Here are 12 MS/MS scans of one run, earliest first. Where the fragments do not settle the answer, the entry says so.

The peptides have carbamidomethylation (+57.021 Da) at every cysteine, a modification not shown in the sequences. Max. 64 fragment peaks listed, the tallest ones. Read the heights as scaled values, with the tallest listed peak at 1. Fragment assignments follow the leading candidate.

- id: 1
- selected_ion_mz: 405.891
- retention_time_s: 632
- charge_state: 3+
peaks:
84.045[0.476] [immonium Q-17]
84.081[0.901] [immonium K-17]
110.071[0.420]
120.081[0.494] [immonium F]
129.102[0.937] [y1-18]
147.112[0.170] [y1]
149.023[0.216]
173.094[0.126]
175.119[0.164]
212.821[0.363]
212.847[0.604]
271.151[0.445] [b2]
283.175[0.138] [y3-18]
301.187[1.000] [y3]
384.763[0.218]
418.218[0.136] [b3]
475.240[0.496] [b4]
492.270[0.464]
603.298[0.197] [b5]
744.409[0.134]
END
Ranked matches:
1. RNFGQSPKPGK | fairly high, 95%

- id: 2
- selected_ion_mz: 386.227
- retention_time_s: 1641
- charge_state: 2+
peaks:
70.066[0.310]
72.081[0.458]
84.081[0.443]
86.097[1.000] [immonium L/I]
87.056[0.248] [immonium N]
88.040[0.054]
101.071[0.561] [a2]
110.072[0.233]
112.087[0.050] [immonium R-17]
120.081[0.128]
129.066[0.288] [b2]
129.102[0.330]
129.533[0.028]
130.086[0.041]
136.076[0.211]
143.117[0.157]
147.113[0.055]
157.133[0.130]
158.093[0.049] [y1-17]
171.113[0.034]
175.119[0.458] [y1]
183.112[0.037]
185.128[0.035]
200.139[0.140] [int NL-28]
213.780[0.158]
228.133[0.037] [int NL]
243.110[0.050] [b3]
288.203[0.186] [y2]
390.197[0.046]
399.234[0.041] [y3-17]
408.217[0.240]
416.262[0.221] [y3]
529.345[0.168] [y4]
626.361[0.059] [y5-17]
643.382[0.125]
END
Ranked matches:
1. GANLQIR | fairly high, 90%

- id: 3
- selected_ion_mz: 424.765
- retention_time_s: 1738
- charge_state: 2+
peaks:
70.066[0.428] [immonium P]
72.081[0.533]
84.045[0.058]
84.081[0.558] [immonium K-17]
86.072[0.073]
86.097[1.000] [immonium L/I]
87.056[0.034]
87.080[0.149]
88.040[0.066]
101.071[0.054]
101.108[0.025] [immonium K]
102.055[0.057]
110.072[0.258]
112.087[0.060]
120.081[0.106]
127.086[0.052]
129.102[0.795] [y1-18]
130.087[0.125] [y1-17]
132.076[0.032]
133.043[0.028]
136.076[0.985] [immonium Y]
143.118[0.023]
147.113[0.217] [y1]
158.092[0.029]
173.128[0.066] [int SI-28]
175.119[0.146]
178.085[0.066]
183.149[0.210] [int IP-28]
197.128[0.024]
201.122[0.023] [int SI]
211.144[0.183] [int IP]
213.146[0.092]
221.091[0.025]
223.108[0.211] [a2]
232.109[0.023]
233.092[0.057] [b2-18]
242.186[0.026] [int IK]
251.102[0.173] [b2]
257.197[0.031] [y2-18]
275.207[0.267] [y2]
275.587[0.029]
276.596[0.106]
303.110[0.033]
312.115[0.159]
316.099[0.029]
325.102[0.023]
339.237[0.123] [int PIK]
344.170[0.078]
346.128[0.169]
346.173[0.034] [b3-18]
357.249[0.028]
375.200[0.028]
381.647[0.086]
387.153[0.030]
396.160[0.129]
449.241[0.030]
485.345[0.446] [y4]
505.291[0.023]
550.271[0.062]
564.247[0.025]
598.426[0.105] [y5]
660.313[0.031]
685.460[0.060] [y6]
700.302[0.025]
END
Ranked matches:
1. YSIPIKK | fairly high, 90%

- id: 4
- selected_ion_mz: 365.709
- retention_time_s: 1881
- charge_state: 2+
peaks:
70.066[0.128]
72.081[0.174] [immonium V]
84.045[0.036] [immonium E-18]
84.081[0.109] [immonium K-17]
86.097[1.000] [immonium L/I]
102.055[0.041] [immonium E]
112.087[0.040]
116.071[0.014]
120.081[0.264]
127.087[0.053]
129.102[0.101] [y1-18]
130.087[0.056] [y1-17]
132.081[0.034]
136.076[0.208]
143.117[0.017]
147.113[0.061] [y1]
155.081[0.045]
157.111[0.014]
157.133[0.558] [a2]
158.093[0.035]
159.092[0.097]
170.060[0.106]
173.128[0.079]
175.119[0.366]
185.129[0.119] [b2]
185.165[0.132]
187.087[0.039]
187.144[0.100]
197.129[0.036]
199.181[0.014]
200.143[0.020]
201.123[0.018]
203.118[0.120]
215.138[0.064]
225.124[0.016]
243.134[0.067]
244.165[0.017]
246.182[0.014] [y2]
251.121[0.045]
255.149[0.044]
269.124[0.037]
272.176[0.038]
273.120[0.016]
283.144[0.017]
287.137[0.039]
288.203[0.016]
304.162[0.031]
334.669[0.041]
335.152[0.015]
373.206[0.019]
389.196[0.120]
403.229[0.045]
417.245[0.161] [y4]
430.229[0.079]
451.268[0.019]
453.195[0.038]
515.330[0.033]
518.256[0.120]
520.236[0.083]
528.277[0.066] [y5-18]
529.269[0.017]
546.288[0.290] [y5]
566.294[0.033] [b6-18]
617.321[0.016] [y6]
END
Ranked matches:
1. LAEGNVK | medium, 80%

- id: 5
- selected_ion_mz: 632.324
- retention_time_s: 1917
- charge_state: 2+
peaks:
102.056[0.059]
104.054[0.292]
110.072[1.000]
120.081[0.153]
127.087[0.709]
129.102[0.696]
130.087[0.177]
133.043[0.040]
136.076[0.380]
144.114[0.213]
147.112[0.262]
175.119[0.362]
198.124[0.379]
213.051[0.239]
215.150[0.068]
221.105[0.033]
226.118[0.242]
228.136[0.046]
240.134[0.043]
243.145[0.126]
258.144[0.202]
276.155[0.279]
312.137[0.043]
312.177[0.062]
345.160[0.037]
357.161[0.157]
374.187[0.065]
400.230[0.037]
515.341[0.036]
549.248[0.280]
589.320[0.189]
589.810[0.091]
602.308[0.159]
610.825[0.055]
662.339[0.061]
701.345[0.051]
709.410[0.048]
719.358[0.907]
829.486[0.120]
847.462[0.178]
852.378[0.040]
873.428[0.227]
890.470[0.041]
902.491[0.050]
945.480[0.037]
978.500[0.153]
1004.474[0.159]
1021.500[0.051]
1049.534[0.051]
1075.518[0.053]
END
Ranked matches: no peptide assigned

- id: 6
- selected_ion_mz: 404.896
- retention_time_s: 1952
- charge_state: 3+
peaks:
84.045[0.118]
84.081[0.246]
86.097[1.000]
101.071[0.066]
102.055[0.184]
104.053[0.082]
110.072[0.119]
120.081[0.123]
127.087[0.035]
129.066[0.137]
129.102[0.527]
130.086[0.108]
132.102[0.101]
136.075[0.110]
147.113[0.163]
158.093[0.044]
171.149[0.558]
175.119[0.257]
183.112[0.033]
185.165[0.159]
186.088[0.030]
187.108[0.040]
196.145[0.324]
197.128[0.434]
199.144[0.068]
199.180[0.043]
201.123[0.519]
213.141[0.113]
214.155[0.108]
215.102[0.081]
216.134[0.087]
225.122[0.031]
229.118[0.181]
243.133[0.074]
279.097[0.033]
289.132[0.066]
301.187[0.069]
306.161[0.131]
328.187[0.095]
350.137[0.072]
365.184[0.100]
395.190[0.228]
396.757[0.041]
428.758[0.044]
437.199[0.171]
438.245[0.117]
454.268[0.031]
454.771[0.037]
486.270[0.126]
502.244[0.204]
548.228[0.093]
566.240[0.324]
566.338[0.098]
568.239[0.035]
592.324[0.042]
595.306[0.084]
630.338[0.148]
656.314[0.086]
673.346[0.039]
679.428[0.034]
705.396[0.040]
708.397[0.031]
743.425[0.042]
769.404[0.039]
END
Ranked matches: no confident match

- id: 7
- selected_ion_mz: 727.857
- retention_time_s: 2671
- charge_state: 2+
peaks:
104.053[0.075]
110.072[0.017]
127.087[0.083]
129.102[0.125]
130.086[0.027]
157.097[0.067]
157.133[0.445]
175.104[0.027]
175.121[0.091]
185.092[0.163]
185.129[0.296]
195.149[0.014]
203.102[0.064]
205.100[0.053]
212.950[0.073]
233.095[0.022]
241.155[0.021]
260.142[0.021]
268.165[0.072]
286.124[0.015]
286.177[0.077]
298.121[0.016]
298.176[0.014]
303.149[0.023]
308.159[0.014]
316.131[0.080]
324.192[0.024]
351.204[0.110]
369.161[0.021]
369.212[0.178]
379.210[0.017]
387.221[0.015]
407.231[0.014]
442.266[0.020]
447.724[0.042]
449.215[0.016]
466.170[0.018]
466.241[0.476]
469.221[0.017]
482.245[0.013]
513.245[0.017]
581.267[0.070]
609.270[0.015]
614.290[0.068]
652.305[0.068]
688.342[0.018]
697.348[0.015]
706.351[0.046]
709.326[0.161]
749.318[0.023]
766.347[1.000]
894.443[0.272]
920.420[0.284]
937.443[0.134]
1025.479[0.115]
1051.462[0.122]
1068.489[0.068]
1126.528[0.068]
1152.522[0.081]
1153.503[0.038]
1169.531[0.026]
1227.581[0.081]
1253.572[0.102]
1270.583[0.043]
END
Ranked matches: none found

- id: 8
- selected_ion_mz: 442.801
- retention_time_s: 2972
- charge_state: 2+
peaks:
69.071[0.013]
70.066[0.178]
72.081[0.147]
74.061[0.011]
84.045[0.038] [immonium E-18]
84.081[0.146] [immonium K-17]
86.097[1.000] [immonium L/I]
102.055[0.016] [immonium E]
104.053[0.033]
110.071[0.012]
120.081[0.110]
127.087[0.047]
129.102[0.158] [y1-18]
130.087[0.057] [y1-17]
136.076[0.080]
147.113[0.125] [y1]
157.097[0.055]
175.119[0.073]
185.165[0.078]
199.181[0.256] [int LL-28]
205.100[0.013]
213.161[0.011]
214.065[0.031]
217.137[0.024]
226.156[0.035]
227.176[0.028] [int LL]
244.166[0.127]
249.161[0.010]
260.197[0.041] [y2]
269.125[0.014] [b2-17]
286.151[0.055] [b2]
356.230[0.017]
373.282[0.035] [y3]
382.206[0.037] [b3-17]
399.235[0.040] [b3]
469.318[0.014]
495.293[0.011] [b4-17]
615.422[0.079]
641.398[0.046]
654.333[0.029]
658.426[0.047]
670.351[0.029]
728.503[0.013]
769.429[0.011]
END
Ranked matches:
1. RELLILK | fairly high, 85%

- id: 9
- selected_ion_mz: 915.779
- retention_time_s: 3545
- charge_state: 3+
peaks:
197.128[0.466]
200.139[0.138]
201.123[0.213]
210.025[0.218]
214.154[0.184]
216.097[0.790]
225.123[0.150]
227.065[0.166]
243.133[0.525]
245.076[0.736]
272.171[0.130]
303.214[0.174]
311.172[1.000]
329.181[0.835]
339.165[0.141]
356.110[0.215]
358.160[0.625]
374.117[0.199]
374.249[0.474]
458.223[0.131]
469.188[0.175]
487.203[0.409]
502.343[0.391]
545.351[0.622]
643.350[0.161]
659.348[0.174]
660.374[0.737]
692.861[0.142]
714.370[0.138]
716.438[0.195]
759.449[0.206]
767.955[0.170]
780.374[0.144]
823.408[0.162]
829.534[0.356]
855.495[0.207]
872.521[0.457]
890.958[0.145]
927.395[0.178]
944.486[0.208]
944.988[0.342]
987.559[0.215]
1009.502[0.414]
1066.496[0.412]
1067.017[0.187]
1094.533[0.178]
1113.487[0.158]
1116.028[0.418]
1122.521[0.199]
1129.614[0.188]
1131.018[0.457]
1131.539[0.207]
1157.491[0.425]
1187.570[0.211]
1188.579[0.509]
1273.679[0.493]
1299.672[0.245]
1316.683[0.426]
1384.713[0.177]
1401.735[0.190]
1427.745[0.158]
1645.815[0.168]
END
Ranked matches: not identified

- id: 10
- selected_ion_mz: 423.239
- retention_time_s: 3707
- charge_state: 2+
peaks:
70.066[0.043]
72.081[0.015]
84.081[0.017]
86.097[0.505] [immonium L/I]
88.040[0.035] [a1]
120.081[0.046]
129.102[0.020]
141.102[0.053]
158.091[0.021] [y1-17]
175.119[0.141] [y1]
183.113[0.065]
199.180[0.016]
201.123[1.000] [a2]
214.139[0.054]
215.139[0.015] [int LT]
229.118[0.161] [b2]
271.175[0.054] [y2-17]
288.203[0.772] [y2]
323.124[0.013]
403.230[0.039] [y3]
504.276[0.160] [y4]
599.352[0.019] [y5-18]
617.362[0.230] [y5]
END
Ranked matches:
1. DLLTDIR | fairly high, 95%

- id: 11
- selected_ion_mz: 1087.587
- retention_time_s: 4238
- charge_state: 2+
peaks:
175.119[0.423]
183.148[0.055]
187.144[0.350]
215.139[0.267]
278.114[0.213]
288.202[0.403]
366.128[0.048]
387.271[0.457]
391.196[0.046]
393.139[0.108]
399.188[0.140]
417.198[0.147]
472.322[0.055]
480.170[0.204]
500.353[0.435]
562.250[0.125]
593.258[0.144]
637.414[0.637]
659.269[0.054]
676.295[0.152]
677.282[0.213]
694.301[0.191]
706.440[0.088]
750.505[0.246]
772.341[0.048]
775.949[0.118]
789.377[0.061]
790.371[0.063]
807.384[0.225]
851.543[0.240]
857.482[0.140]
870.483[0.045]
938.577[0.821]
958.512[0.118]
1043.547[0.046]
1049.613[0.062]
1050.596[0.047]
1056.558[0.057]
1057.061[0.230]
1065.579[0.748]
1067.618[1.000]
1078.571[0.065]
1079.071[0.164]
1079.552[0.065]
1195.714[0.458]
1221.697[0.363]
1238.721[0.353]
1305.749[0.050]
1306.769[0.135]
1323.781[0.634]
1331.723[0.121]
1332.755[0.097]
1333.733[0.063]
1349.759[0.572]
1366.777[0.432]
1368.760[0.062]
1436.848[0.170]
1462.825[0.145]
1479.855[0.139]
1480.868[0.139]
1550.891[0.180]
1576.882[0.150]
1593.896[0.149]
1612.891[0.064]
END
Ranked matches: unassigned

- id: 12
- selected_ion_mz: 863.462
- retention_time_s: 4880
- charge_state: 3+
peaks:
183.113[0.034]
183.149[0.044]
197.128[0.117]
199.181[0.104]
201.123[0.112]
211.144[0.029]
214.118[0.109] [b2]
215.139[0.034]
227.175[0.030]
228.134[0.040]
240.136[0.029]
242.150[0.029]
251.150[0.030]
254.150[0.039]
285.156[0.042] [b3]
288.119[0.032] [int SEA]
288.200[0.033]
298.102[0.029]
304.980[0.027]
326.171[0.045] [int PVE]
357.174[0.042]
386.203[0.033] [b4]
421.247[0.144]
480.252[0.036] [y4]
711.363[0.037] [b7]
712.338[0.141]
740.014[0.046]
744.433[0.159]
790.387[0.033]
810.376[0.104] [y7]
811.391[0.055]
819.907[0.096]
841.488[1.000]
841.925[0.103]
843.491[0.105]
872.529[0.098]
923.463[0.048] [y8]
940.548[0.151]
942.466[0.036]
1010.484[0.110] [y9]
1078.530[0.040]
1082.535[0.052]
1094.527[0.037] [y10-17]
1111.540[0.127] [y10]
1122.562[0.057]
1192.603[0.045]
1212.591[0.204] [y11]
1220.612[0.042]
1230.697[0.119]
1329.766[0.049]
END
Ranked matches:
1. VNATPVEPVVVATVTTSLNSEASFR | fairly high, 90%

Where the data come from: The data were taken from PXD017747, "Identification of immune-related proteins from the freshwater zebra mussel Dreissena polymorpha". In terms of species, the sample is from Dreissena polymorpha. Protease for the digest: trypsin. Data acquired on Q Exactive HF.